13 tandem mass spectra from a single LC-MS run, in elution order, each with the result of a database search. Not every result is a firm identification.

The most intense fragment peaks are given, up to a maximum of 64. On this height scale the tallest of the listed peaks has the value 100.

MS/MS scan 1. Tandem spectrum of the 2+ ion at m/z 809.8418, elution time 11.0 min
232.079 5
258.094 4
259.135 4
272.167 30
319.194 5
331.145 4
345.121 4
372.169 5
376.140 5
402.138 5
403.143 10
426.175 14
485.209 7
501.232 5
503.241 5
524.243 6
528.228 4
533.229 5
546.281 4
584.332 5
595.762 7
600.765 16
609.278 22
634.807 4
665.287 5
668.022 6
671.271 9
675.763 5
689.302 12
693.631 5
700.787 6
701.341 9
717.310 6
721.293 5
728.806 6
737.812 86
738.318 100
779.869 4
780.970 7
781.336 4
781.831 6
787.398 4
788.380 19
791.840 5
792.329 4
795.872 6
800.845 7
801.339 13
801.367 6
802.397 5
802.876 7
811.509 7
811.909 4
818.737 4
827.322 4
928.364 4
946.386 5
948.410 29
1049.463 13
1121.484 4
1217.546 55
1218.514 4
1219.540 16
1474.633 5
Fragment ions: y2 272.17, y4 501.23, y6 701.34, y7 788.38, y8 948.41, y9 1049.46, y11 1217.55, y11^2+ 609.28, y12^2+ 689.30, y13 1474.63, y13^2+ 737.81, y14^2+ 781.34, b4 402.14, b7 671.27, y11-NH3^2+ 600.77, y13-H2O^2+ 728.81, precursor-H2O^2+ 800.85, precursor-NH3^2+ 801.34, SPC[Carbamidomethyl] internal 345.12, PC[Carbamidomethyl]PA internal 426.18, y13^2+ 13C 738.32, y14^2+ 13C 781.83
Call: GSPC[Carbamidomethyl]PATC[Carbamidomethyl]SSLNDPR, probability 99%

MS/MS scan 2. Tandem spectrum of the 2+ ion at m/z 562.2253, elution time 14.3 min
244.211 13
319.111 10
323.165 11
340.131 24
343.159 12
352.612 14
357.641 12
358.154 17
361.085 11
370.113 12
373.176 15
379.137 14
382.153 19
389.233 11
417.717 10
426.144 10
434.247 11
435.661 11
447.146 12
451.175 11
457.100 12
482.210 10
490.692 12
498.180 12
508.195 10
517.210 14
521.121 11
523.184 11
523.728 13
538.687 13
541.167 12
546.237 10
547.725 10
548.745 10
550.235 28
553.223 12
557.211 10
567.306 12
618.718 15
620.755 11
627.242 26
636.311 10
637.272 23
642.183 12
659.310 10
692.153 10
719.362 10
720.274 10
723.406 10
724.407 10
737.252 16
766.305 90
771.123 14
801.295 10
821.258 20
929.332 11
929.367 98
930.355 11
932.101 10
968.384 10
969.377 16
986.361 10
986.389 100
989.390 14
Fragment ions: y5 550.24, y6 637.27, y7 766.31, y8 929.37, y9 986.39, b3 358.15, y9-H2O 968.38, y9-NH3 969.38, b3-H2O 340.13, b6-H2O 627.24, precursor-H2O^2+ 553.22, YESA internal 451.18
Call: HGYESAC[Carbamidomethyl]SGR, probability 99%

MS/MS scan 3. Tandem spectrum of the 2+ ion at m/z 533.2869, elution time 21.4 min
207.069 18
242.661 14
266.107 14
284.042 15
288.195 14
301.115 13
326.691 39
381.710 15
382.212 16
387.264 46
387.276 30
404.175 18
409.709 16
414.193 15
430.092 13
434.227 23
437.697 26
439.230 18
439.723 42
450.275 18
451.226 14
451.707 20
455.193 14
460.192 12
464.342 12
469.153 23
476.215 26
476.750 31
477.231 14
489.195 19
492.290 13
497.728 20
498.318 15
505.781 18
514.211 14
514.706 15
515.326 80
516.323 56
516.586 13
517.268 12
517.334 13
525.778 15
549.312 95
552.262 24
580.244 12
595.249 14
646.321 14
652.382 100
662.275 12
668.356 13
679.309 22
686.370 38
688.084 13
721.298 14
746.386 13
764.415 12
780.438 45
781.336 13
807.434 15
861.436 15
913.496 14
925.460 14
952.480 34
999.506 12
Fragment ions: y3 387.26, y4 515.33, y5 652.38, y5^2+ 326.69, y6 780.44, y8 952.48, y8^2+ 476.75, b4 414.19, b6 679.31, y6-NH3^2+ 382.21, y7-H2O^2+ 439.23, y7-NH3^2+ 439.72, b6-NH3 662.28
Call: LGDQHQLVR, probability 98%

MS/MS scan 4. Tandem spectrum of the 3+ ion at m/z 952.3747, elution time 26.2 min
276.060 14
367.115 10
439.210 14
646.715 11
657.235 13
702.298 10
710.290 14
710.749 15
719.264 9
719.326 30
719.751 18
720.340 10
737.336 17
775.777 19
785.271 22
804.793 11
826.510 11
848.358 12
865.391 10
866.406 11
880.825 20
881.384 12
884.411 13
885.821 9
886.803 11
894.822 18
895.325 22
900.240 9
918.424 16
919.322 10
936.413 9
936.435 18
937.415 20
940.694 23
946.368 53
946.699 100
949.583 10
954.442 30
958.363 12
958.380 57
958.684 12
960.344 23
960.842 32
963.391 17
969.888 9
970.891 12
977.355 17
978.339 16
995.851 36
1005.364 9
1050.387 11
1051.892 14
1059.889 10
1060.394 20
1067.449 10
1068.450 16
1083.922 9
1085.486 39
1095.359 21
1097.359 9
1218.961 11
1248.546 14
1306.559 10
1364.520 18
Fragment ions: -
Call: unassigned

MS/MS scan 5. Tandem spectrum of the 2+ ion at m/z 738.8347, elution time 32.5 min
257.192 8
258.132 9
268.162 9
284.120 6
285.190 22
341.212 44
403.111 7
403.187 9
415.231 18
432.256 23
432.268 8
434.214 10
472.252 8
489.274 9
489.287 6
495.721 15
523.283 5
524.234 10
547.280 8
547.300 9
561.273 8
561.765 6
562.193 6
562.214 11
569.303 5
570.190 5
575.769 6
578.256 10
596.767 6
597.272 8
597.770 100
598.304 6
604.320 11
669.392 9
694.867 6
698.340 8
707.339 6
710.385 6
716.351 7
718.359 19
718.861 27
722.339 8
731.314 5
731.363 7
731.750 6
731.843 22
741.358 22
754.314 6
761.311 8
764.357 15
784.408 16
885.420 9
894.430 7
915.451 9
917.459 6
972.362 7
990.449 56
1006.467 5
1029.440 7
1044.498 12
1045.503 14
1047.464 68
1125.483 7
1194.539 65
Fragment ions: y3 341.21, y6 669.39, y7 784.41, y8 915.45, y9 1044.50, b5 562.21, y9 13C 1045.50
Call: DAVM[Oxidation]EMN[Deamidated]SIQPPK, probability 60%; something unlisted, probability 40%

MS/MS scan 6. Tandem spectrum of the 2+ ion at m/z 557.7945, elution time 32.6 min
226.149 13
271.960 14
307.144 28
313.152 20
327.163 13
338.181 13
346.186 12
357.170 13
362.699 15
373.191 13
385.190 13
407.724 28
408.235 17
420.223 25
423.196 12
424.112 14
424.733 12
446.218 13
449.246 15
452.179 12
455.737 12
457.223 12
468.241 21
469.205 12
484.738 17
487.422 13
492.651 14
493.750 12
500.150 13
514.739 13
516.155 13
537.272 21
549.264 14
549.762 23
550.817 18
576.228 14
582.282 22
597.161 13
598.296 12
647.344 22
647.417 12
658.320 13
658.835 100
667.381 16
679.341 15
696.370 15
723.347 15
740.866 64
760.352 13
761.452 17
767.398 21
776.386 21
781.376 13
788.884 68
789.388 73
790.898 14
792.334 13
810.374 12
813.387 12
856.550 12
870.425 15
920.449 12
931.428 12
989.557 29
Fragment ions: y2 307.14, y3 420.22, y5 647.34, y6 776.39, b4 468.24, b5 582.28
Call: PQLENLLC[Carbamidomethyl]K, probability 60%; something unlisted, probability 40%

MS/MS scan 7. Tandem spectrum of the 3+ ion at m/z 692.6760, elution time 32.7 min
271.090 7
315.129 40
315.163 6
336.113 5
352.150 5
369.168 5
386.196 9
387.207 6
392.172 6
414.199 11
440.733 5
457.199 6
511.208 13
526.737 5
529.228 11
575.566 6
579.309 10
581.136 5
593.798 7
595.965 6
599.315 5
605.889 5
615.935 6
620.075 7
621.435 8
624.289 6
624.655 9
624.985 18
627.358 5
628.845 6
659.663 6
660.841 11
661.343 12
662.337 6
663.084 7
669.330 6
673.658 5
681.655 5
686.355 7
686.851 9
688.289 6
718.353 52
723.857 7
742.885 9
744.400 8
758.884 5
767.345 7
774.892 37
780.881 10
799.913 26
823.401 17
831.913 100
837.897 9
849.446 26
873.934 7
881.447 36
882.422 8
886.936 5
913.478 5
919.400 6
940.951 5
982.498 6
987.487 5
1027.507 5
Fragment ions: y5 627.36, y9^2+ 579.31, y10^2+ 660.84, y11^2+ 718.35, y12^2+ 774.89, y13^2+ 831.91, y14^2+ 881.45, b3 315.13, b4 414.20, b8 919.40, b14^2+ 837.90, y7-NH3^2+ 440.73, y8-NH3 1027.51, y10-CH4SO^2+ 628.85, y11-CH4SO^2+ 686.36, y13-CH4SO^2+ 799.91, y13-NH3^2+ 823.40, y14-CH4SO^2+ 849.45, b5-NH3 511.21, b6-NH3 624.29, DQVN internal 457.20, y10^2+ 13C 661.34, y11-CH4SO^2+ 13C 686.85
Call: ADQVNIDYLM[Oxidation]NRPQNLR, probability 99%

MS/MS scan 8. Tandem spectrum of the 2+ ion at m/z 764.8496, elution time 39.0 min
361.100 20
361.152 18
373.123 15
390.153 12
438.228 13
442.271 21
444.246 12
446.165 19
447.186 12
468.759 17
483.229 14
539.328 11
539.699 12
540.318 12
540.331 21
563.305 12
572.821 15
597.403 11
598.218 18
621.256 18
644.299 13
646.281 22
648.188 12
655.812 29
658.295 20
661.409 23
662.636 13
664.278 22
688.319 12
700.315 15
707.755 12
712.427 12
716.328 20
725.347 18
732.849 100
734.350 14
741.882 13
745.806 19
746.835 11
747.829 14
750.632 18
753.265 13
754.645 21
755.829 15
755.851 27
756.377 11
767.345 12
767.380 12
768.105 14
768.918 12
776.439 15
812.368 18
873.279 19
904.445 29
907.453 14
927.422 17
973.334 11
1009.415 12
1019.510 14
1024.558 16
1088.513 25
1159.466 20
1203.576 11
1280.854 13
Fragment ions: y5 661.41, y6 776.44, b8 753.27, b12^2+ 621.26, b7-H2O 598.22, precursor-H2O^2+ 755.85
Call: GPGDDSSHDLM[Oxidation]LLR, probability 35%; something unlisted, probability 65%

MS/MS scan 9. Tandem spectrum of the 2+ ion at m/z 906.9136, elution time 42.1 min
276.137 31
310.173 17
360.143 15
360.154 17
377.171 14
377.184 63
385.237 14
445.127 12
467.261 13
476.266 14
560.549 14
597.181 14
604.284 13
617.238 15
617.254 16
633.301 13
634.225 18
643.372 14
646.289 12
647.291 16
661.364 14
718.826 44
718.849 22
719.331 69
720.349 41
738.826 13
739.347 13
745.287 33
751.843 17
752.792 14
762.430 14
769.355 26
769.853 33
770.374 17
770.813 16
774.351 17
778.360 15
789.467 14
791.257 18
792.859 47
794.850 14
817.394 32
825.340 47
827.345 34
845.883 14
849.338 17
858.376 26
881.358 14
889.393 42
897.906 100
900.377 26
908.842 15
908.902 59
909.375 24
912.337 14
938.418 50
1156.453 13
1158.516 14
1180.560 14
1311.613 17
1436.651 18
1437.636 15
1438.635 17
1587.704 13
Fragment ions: y8 825.34, y9 938.42, y13 1436.65, y13^2+ 718.83, y14^2+ 769.36, b2 276.14, b3 377.18, b11 1311.61, b3-NH3 360.15, b5-NH3 617.24, b6-NH3 745.29, b7-NH3 858.38, precursor-H2O^2+ 897.91, y13^2+ 13C 719.33, y14^2+ 13C 769.85
Call: QFTPC[Carbamidomethyl]QLLADHANSPN, probability 35%; something unlisted, probability 65%

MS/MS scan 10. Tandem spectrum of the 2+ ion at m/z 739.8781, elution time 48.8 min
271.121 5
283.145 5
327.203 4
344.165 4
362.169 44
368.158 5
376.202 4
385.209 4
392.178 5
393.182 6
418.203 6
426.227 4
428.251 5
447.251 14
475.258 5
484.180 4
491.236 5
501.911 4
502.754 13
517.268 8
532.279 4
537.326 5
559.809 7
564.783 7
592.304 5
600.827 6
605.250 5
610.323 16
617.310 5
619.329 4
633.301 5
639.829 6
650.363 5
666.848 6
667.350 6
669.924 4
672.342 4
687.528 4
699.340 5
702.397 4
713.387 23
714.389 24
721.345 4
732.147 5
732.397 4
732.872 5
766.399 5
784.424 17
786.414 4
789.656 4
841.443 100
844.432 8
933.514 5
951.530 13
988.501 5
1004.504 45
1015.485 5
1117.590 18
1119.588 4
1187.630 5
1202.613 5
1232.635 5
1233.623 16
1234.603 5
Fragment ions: y6 713.39, y7 784.42, y8 841.44, y9 1004.50, y9^2+ 502.75, y10 1117.59, y11 1232.64, b3 362.17, b4 475.26, y7-H2O 766.40, b3-H2O 344.17, DLY internal 392.18
Call: FVDLYGAQT[Dehydrated]IVDR, probability 50%; FVDLYGAQTIVD[Dehydrated]R, probability 35%; something unlisted, probability 15%

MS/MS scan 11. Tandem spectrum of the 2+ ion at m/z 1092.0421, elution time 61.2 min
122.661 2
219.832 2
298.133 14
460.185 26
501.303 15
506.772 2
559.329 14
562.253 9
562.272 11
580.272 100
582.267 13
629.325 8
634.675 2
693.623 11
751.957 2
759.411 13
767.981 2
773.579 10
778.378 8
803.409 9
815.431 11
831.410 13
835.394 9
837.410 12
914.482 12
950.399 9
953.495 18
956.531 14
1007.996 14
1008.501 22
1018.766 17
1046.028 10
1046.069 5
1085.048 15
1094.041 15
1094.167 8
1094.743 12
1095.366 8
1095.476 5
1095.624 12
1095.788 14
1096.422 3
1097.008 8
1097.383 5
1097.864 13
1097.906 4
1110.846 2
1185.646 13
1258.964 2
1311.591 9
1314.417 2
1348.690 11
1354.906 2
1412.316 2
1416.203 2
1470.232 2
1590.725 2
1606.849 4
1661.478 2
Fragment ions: y5 501.30, y8 815.43, y9 914.48, y12 1185.65, y13 1348.69, y19^2+ 1008.00, b5 580.27, b7 778.38, b8 835.39, b5-H2O 562.27, y19^2+ 13C 1008.50
Call: PAFYTPTGYGTLVQEGGSPIK, probability 85%; something unlisted, probability 15%

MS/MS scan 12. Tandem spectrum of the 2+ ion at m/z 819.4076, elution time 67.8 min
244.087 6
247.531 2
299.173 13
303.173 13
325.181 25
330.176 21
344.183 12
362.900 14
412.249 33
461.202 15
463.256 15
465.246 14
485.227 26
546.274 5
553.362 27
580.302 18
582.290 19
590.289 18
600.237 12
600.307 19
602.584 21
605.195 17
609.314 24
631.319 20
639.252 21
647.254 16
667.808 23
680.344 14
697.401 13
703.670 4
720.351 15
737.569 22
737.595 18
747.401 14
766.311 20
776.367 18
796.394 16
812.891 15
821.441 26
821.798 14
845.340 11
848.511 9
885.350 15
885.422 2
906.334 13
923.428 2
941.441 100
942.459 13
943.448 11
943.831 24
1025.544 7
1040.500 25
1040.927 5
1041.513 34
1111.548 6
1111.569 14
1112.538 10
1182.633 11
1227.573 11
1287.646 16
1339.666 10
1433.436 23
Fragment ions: y2 303.17, y8 941.44, y9 1040.50, y10 1111.55, y12 1339.67, b3 299.17, b4 412.25, b7 697.40, y8-H2O 923.43, b6-H2O 580.30, b7-NH3 680.34
Call: ANLLDAVGEFGTFQR, probability 80%; something unlisted, probability 20%

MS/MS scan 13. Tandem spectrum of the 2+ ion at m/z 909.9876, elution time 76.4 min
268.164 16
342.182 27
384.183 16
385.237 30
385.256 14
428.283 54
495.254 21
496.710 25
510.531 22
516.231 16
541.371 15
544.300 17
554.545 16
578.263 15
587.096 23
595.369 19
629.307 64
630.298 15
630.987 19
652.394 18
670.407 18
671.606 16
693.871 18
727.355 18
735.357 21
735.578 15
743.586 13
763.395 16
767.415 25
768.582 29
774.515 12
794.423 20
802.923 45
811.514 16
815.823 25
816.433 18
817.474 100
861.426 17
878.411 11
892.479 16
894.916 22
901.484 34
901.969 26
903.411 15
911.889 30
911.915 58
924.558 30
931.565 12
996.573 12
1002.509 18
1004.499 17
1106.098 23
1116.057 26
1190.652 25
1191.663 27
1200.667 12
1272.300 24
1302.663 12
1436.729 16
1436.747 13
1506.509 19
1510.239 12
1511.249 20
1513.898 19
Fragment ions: y4 428.28, y5 541.37, y6 670.41, y7 817.47, y10 1190.65, y13^2+ 767.42, y14^2+ 802.92, b4 385.24, b6 629.31, b9 1002.51, y6-H2O 652.39, y14-NH3^2+ 794.42, b3-H2O 268.16, precursor-NH3^2+ 901.48, PYLFEL internal 763.40, y10 13C 1191.66
Call: LTAVEDPYLFELPALK, probability 99%

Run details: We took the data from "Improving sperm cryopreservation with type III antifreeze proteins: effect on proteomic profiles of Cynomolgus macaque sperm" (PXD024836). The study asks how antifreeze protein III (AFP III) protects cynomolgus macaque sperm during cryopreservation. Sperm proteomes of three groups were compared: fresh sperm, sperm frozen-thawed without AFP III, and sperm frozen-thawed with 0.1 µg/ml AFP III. Conditions of this sample: organism: Macaca fascicularis; material: sperm. The protein sample was treated with trypsin for digestion. Which instrument? timsTOF Pro.